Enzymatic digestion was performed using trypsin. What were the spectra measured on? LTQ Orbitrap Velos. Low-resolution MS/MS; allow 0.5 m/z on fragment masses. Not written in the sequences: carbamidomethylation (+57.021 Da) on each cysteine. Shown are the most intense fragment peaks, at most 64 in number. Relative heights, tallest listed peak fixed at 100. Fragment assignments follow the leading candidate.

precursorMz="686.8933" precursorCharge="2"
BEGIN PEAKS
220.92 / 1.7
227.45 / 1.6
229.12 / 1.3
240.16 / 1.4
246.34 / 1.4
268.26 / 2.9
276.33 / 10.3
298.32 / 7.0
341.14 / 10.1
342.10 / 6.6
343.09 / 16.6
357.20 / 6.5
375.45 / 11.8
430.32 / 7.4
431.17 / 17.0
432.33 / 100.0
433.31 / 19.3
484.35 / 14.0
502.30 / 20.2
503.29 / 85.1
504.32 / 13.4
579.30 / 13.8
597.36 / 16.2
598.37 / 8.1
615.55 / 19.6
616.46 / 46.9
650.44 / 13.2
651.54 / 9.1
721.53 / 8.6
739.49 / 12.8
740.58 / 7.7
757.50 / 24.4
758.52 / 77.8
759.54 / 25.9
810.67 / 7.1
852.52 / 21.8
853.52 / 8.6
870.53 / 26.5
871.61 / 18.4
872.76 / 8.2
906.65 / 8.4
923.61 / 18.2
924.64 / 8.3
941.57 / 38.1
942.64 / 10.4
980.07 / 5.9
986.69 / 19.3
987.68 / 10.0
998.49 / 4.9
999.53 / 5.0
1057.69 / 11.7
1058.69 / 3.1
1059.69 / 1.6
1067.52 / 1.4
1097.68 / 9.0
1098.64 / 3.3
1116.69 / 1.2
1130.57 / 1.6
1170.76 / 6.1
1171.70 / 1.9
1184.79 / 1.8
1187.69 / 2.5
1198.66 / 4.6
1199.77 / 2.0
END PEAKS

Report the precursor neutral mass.
1371.772 Da = 2 × (m/z − 1.00728).

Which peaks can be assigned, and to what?
276.33: y_2; 375.45: y_3; 432.33: y_4; 503.29: y_5; 616.46: y_6; 758.52: y_8; 871.61: y_9; 986.69: y_10; 1057.69: y_11; 502.30: b_5; 615.55: b_6; 757.50: b_8; 870.53: b_9; 941.57: b_10; 998.49: b_11; 1097.68: b_12; 1198.66: b_13; 357.20: y_3-18; 298.32: b_3-18; 484.35: b_5-18; 597.36: b_6-18; 739.49: b_8-18; 852.52: b_9-18; 923.61: b_10-18; 433.31: y_4 iso1; 504.32: y_5 iso1; 598.37: b_6-18 iso1; 759.54: y_8 iso1; 853.52: b_9-18 iso1; 872.76: y_9 iso1; 924.64: b_10-18 iso1; 942.64: b_10 iso1; 987.68: y_10 iso1; 1058.69: y_11 iso1; 1098.64: b_12 iso1; 1199.77: b_13 iso1

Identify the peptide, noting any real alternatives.
TTLADIAALAGVTR
Confidence in the match: very strong